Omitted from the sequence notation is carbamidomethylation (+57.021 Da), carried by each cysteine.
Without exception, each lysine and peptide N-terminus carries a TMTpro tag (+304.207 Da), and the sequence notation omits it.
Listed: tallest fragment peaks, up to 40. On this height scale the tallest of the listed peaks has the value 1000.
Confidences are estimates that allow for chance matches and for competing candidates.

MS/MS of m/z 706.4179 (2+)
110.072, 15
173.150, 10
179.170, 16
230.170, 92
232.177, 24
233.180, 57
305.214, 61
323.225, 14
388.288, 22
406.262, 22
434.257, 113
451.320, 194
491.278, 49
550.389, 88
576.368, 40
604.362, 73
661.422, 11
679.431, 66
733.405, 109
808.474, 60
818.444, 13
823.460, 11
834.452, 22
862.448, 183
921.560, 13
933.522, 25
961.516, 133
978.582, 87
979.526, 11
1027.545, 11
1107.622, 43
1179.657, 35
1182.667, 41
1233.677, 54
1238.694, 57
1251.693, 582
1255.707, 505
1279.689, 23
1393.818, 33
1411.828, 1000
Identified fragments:
451.32  y1 +K
550.39  y2 +V
679.43  y3 +E
808.47  y4 +E
921.56  y5 +L
978.58  y6 +G
434.26  b1 +E
491.28  b2 +G
604.36  b3 +L
733.41  b4 +E
862.45  b5 +E
961.52  b6 +V
661.42  y3-H2O
406.26  a1
576.37  a3
834.45  a5
933.52  a6
1411.83  parent
305.21  intact tag
Assignment: EGLEEVK - 99%
PTMs: only the fixed ones
Chemical formula: C50[13C]14H108N10[15N]4O20
Monoisotopic mass: 1410.8215 Da
Protein match: histidine--tRNA ligase (HARS, A0A9F2W8K2)
Neutral mass: 1410.821 Da
Residues the ladder does not order: none

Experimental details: The sample analysed here came from Python bivittatus. Sample conditions: material: heart ventricle tissue; mixed: pooled feeding timepoints (TMT multiplex). The protease used was trypsin. Acquisition was done on Q Exactive HF-X. Processing: isotope clusters collapsed and converted to charge 1; other peaks left as measured.